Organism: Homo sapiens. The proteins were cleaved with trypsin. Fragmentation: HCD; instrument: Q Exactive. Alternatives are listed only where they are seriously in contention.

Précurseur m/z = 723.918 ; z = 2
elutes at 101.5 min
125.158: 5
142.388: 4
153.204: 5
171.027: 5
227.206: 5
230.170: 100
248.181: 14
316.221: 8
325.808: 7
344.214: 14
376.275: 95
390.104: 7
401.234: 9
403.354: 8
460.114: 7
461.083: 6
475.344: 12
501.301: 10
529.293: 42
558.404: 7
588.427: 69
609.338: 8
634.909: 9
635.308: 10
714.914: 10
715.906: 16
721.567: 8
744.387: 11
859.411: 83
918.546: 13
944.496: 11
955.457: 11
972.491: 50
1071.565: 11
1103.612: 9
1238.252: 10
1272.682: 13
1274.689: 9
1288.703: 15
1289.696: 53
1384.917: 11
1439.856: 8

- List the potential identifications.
  (tmt)-NGQSQDLVK(tmt) (99%)

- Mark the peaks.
  whole tag: 230.17
a1: 316.22
b1: 344.21
y1: 376.28
b2: 401.23
y2: 475.34
a3: 501.30
b3: 529.29
y3: 588.43
p-H2O(2+): 714.91
b5: 744.39
b6: 859.41
y6: 918.55
a7: 944.50
b7: 972.49
b8: 1071.57

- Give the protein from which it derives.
  Dynamin-binding protein (DNMBP, Q6XZF7), residues 1483 to 1491.

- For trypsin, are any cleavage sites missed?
  No.

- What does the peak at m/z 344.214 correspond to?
  The peak at m/z 344.214 is assigned to b1, which represents the first residue (N), charge 1+.

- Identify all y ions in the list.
  y1, y2, y3 and y6.